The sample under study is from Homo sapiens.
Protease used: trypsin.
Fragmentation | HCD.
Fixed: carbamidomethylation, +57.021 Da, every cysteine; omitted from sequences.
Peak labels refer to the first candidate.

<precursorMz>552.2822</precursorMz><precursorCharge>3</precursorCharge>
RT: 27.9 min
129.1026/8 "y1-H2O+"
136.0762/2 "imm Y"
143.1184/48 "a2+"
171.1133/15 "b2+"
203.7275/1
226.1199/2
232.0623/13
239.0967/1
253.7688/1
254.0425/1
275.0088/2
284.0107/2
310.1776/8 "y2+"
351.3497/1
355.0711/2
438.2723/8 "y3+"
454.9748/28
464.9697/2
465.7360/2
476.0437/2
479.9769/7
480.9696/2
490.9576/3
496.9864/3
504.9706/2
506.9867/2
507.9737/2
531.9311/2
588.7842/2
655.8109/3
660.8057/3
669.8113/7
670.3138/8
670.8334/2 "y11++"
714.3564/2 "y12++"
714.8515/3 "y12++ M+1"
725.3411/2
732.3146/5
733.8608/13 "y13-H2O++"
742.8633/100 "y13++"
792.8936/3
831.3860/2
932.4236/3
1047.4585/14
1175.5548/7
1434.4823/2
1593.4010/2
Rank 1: AVGSNARMDVTDKYK, 0.90
PTMs: none; Mass error: +6.2 ppm; Backbone bonds with an ion: 5 of 14; Protein's organism: Homo sapiens; Residues the ladder does not order: A1-V2, N5-D12, Y14-K15